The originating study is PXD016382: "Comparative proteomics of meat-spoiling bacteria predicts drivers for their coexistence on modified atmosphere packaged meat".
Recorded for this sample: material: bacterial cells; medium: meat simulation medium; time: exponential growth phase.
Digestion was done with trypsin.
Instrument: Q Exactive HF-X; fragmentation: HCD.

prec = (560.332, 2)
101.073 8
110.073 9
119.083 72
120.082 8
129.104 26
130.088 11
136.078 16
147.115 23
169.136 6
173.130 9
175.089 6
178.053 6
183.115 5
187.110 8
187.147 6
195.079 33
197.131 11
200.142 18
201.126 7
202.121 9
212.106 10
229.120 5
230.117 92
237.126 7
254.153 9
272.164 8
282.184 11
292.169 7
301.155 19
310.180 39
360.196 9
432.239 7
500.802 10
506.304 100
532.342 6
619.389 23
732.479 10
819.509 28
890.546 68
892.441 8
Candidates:
1) TQASILPVYK	near certain
Intensity explained: 73%
Bond coverage: 7 of 9
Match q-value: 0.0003
Organism: Leuconostoc gelidum
Residues the ladder does not order: T1-Q2, P7-V8
Annotation: 506.30 -> y(4), 230.12 -> b(2), 890.55 -> y(8), 310.18 -> y(2), 819.51 -> y(7), 129.10 -> y(1)-H2O, 619.39 -> y(5), 147.12 -> y(1), 301.16 -> b(3), 136.08 -> imm. Y, 197.13 -> PV internal, 130.09 -> y(1)-NH3, 500.80 -> y(9)-H2O++, 732.48 -> y(6), 212.11 -> b(2)-H2O, 360.20 -> PVY internal, 254.15 -> ASI-H2O internal, 173.13 -> SI-CO internal, 202.12 -> a(2), 101.07 -> imm. Q, 272.16 -> ASI internal, 201.13 -> SI internal, 292.17 -> y(2)-H2O, 169.14 -> PV-CO internal, 183.12 -> SI-H2O internal